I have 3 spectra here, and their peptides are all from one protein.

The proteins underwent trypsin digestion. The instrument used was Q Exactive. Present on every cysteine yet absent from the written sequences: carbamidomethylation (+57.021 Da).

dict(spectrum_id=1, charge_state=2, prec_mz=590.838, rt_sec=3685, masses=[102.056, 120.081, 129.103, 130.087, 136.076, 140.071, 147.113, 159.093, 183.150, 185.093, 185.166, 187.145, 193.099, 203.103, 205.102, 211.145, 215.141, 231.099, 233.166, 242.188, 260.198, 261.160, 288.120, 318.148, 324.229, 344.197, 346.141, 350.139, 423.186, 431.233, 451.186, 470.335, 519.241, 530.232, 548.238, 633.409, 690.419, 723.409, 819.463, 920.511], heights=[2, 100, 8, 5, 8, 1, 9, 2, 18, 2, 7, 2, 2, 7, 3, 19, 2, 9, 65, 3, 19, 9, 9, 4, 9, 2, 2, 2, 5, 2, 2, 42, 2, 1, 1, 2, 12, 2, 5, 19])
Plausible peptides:
1. FITEGYPILK: confident, 99%
Explained peaks:
* 147.113 = y1
* 260.198 = y2
* 470.335 = y4
* 690.419 = y6
* 819.463 = y7
* 920.511 = y8
* 261.160 = b2
* 129.103 = y1-H2O
* 130.087 = y1-NH3
* 242.188 = y2-H2O
* 344.197 = b3-H2O
* 233.166 = a2
* 183.150 = int. PI-CO
* 187.145 = int. IT-CO
* 203.103 = int. TE-CO
* 211.145 = int. PI
* 215.141 = int. IT
* 231.099 = int. TE
* 288.120 = int. TEG
* 318.148 = int. GYP
* 324.229 = int. PIL
* 350.139 = int. EGY
* 431.233 = int. GYPI
* 451.186 = int. TEGY
* 102.056 = imm(E)
* 120.081 = imm(F)
* 136.076 = imm(Y)

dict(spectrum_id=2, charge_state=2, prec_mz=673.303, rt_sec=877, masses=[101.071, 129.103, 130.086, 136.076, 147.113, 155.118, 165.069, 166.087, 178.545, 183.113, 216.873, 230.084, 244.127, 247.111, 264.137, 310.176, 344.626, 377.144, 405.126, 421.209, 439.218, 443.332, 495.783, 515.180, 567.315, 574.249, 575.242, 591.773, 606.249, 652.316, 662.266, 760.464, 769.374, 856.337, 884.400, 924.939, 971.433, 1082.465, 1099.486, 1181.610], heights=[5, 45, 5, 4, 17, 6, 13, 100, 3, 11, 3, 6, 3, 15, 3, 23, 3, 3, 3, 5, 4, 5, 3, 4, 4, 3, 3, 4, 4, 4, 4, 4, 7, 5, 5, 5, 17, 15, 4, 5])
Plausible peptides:
1. VM(ox)QSDSDKEYK: confident, 99%
Explained peaks:
* 147.113 = y1
* 310.176 = y2
* 439.218 = y3
* 567.315 = y4
* 769.374 = y6
* 884.400 = y7
* 971.433 = y8
* 1099.486 = y9
* 247.111 = b2
* 129.103 = y1-H2O
* 130.086 = y1-NH3
* 421.209 = y3-H2O
* 1082.465 = y9-NH3
* 183.113 = b2-CH4SO
* 405.126 = int. SDSD
* 101.071 = imm(Q)
* 136.076 = imm(Y)

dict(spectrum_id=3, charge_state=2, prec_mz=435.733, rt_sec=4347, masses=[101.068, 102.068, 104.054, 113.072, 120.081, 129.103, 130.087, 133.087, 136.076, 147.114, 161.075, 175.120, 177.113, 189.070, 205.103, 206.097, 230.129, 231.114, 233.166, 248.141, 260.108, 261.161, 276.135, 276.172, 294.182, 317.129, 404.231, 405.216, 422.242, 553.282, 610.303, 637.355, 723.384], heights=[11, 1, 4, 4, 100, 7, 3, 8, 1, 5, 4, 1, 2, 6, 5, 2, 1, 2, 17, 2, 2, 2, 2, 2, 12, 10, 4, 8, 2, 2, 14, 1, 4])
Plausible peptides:
1. FLGMQFK: confident, 99%
Explained peaks:
* 147.114 = y1
* 294.182 = y2
* 422.242 = y3
* 553.282 = y4
* 610.303 = y5
* 723.384 = y6
* 261.161 = b2
* 129.103 = y1-H2O
* 130.087 = y1-NH3
* 276.172 = y2-H2O
* 404.231 = y3-H2O
* 405.216 = y3-NH3
* 233.166 = a2
* 161.075 = int. GM-CO
* 189.070 = int. GM
* 248.141 = int. QF-CO
* 260.108 = int. MQ
* 276.135 = int. QF
* 317.129 = int. GMQ
* 104.054 = imm(M)
* 120.081 = imm(F)

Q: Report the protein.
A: Flagellar filament outer layer protein FlaA (HMPREF9195_00014, A0AA87NNU0, Treponema medium).

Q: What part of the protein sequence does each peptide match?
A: FITEGYPILK (55-64), VMQSDSDKEYK (75-85), FLGMQFK (86-92).

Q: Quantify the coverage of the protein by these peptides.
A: Together they cover 28 out of 245 residues (11%).